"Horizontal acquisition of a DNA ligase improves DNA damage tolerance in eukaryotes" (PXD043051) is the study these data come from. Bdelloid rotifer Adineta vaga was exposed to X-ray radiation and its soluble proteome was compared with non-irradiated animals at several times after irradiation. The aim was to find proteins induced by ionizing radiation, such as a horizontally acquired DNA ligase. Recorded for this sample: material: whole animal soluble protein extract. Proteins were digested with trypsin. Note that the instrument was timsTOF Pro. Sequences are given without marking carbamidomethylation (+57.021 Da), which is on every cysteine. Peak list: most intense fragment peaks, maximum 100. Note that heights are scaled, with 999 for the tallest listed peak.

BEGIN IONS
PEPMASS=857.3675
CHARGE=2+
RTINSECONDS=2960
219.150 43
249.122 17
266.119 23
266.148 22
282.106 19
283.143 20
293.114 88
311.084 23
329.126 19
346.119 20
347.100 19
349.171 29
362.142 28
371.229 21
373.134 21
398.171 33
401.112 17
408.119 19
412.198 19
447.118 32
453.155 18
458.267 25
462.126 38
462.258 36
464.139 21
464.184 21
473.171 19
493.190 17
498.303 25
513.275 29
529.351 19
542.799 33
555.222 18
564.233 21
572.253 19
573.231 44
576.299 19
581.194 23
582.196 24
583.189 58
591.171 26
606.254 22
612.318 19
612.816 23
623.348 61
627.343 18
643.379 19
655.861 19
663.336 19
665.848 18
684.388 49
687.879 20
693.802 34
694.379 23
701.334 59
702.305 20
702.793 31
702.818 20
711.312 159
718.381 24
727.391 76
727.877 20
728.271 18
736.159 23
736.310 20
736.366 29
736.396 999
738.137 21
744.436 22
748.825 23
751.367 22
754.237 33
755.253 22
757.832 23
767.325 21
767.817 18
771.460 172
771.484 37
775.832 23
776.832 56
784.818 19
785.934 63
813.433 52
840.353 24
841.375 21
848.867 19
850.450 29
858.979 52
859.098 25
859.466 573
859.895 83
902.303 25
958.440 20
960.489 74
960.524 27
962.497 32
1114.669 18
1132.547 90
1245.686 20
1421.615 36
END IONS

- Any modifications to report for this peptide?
  No, there is none to report.

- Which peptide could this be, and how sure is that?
  1. YECEGDFEWTHLK (prob. 99%)

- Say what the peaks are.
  {"498.303": "y4", "684.388": "y5 +W", "813.433": "y6 +E", "960.489": "y7 +F", "1132.547": "y9 +GD", "1421.615": "y11 +CE", "711.312": "y11 2+", "775.832": "y12 2+ +E", "293.114": "b2 +YE", "582.196": "b4 +CE", "754.237": "b6 +GD", "702.305": "y11-H2O 2+", "702.793": "y11-NH3 2+", "767.325": "y12-NH3 2+", "848.867": "precursor-NH3 2+"}

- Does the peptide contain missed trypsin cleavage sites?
  No.

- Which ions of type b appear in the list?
  b2, b4 and b6.

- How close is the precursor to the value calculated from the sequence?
  That is an error of +3.7 ppm, since the calculated m/z is 857.3643.